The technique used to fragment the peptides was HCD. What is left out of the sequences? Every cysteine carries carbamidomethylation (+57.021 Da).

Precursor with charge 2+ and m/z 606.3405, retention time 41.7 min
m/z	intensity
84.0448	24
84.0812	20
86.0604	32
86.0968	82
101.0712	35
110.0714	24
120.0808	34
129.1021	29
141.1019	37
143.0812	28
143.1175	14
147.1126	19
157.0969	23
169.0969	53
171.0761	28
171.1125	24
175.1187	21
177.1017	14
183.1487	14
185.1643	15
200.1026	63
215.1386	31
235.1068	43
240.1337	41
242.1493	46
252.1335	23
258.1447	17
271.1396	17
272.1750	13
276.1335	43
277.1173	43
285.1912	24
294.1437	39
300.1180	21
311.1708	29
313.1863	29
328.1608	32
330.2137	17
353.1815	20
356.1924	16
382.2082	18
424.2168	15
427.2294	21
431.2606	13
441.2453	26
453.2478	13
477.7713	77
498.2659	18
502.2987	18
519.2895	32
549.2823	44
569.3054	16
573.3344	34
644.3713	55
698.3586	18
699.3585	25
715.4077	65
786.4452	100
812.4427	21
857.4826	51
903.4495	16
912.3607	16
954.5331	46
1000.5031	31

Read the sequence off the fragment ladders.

Since the precursor at m/z 606.3405 has charge 2+, its neutral mass is 1210.666 Da.

y series, C-terminal residue first, counted from water plus a proton (19.018):
y1 147.1126: +128.0948 = K
y? 431.2606: +284.1480 = a mass that would fit Q + R
y? 502.2987: +71.0381 = A
y? 573.3344: +71.0357 = A
y? 644.3713: +71.0369 = A
y? 715.4077: +71.0364 = A
y? 786.4452: +71.0375 = A
y? 857.4826: +71.0374 = A
y? 954.5331: +97.0505 = P
MH+ - last y ion: 257.14 = a mass that would fit E + K, or R + T

b ions read from the N-terminal end; the starting point is a proton (1.007):
b? 157.0969: +156.0896 = a mass that would fit R, or G + V
b? 258.1447: +101.0478 = T

Partial sequence: <gap 156.0896>TPAAAAAA<gap 284.1480>K.

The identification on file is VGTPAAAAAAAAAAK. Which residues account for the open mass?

VG weighs 156.090, for the gap of 156.0896.
AAAA weighs 284.148, for the gap of 284.1480.
The peptide's calculated mass is 1210.667 Da.

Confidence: firm
Fragment assignments: y10+ (786.4452); y12++ (477.7713); y9+ (715.4077); y8+ (644.3713); y11+ (857.4826); y12+ (954.5331); b3-H2O+ (240.1337); y7+ (573.3344); y13-H2O++ (519.2895); internal PAAA (311.1708); a2+ (129.1021); b2+ (157.0969); imm. K-NH3 (84.0812); y1+ (147.1126); internal PAAAA (382.2082); y6+ (502.2987); b3+ (258.1447); y5+ (431.2606); internal PAAAAA (453.2478)